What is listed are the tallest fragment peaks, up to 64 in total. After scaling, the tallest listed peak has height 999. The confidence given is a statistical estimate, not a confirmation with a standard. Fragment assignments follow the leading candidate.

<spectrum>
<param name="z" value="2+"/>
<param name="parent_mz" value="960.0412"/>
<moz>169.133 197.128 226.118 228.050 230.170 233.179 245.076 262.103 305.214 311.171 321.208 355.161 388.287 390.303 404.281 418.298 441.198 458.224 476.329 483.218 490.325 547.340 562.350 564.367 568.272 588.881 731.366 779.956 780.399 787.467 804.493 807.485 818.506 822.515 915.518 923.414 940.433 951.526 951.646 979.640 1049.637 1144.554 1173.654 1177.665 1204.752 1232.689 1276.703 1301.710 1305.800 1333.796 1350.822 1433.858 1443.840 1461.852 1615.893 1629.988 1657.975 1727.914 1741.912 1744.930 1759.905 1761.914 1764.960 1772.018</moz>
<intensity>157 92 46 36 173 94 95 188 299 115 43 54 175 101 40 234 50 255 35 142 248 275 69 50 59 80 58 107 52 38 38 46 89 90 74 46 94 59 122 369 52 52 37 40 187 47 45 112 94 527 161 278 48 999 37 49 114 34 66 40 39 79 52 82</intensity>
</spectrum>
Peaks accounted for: 1461.852 [b7]; 1333.796 [b6]; 979.640 [b3]; 305.214 [cleaved tag]; 1433.858 [a7]; 547.340 [b2]; 458.224 [y4]; 418.298 [b1]; 262.103 [y2]; 1204.752 [b5]; 169.133 [int(PV-CO)]; 483.218 [int(PQEQ)]; 951.646 [a3]; 311.171 [int(PVN)]; 1657.975 [b9]; 779.956 [b8++]; 390.303 [a1]; 245.076 [y2-NH3]; 1305.800 [a6]; 940.433 [y8]; 197.128 [int(PV)]; 1772.018 [b10]; 562.350 [int(EK[TMTpro])]; 951.526 [precursor-NH3++]; 568.272 [y5-H2O]; 355.161 [int(PQE)]; 441.198 [y4-NH3]; 1629.988 [a9]; 1443.840 [b7-H2O]; 923.414 [y8-NH3]; 226.118 [int(PQ)]; 787.467 [int(EK[TMTpro]PQ)]
Best match: [TMTpro]-LEK[TMTpro]PQEQPVNE - 99%
PTMs: a TMTpro tag on the N-terminus and a TMTpro tag on K3
Cleavages seen: 9 of 10
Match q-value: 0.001
Source protein: Ras-related protein Rab-6A (Rab6a, P35279)
Organism: Mus musculus

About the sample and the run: The sample is from Mus musculus. Recorded for this sample: strain: C57BL/6J; genotype: wild type; mixed in run: ages 6, 15, 24 and 30 months. Protease for the digest: trypsin. The experiment used Orbitrap Fusion Lumos as its mass spectrometer.